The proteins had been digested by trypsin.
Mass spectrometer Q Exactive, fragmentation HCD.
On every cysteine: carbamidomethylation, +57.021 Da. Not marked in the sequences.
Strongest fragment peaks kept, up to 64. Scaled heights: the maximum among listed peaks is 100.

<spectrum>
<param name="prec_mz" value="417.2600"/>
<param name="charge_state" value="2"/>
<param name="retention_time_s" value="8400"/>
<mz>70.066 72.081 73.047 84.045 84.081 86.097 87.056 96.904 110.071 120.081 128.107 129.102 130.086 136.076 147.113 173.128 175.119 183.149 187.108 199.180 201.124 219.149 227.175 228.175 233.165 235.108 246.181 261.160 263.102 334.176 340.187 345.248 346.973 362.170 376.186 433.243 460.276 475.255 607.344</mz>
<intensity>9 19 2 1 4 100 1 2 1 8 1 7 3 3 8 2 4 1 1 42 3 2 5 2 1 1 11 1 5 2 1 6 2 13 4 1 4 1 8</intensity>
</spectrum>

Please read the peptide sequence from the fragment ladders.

The precursor at m/z 417.2600 with charge 2+ has a neutral mass of 832.505 Da.

y ladder, starting at 19.018 for water plus a proton, read from the C-terminus:
y1 147.113: +128.095 = K
y2 246.181: +99.068 = V
y3 345.248: +99.067 = V
y4 460.276: +115.028 = D
y5 607.344: +147.068 = F
From the last y ion to the intact peptide (MH+): 226.17 = a gap consistent with L/I + L/I

Reading, N- to C-terminus: {226.17}FDVVK (unresolved stretches are given as masses).

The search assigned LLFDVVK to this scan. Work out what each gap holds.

LL weighs 226.168, for the gap of 226.17.
Peptide mass: 832.506 Da (calculated).

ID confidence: 0.99
Peak labels: y1 +K (147.113) | y2 +V (246.181) | y3 +V (345.248) | y4 +D (460.276) | y5 +F (607.344) | b2 +LL (227.175) | y1-H2O (129.102) | y1-NH3 (130.086) | a2 (199.180) | internal LF-CO (233.165) | internal FD-CO (235.108) | internal LF (261.160) | internal FD (263.102) | internal FDV (362.170) | internal LFD (376.186) | internal LFDV (475.255) | V immonium (72.081) | K-NH3 immonium (84.081) | L/I immonium (86.097) | F immonium (120.081)